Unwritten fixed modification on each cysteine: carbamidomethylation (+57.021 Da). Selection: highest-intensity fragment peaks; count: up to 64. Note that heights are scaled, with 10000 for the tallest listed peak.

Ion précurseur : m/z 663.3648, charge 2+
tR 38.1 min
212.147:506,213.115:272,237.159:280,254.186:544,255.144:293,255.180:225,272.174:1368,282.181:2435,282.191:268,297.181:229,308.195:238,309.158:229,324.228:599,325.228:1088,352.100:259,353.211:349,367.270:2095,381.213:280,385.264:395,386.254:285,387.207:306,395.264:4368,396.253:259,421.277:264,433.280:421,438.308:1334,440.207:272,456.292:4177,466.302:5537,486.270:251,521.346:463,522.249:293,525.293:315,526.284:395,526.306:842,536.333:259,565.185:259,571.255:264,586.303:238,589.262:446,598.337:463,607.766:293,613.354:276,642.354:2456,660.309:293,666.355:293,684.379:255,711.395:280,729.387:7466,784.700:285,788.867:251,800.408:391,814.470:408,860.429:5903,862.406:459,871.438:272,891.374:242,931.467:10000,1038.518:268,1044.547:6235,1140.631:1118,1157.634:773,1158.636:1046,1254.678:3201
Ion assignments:
ion	m/z
y2 +PR	272.174
y4 +AL	456.292
y6 +AD	642.354
y7 +S	729.387
y8 +M	860.429
y9 +A	931.467
y10 +I	1044.547
y11 +I	1157.634
y12 +P	1254.678
b3 +API	282.181
b4 +I	395.264
b5 +A	466.302
b7 +MS	684.379
y2-NH3	255.144
b7-H2O	666.355
a3	254.186
a4	367.270
a5	438.308
internal PII	324.228
internal PIIAM	526.306
y11 iso1	1158.636
Candidate sequences:
- APIIAMSADALPR, near certain
Mods: none
Formula: C58H100N16O17S
Theoretical neutral mass: 1324.7173 Da
Error: -1.7 ppm
Share of listed intensity explained: 80%
Source protein: histidine kinase (CCNA_02715, A0A0H3CBC1)
Location: 640-652
Taxon: Caulobacter vibrioides
Measured neutral mass: 1324.715 Da
Order not fixed by the main ion series: A8-D9, A10-L11, P12-R13

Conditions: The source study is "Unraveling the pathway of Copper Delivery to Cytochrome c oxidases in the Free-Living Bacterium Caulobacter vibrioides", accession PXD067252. The analysed material came from Caulobacter vibrioides NA1000. Enzymatic digestion was performed using trypsin. Mass spectrometer: timsTOF Pro.